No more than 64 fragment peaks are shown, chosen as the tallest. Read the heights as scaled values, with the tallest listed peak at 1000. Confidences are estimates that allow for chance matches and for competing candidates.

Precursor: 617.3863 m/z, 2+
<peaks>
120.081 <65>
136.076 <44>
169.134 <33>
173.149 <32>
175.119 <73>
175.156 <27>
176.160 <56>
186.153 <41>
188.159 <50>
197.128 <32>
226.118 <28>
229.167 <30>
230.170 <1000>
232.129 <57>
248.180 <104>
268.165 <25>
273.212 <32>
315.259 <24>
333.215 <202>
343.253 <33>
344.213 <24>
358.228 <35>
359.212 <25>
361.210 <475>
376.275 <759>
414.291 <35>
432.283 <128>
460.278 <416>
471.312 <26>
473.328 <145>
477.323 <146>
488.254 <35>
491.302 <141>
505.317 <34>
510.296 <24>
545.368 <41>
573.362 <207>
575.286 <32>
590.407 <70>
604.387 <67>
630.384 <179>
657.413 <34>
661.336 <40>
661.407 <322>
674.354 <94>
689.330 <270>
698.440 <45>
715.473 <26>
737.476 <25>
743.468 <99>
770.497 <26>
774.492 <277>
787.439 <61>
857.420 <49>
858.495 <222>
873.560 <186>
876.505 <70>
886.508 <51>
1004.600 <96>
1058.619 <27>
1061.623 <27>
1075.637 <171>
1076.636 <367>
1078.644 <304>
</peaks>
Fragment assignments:
376.275: y1 +K(tmt)
491.302: y2 +D
604.387: y3 +I
661.407: y4 +G
774.492: y5 +I
873.560: y6 +V
361.210: b1 +(tmt)-M
460.278: b2 +V
573.362: b3 +I
630.384: b4 +G
743.468: b5 +I
858.495: b6 +D
333.215: a1
432.283: a2
545.368: a3
715.473: a5
230.170: tag ion
Candidates:
1. (tmt)-MVIGIDK(tmt): 75%
2. (tmt)-MVLGLDK(tmt): 20%
Leucine and isoleucine cannot be told apart here.
Precursor neutral mass: 1232.758 Da

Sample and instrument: Sample organism: Drosophila melanogaster. Conditions of this sample: run type: fraction series; strain: w1118; material: thorax (skeletal muscle), male; mixed conditions: age 1 week and 8 weeks; fraction: 9. The proteins underwent trypsin digestion. MS/MS on Orbitrap Fusion, fragmentation by HCD.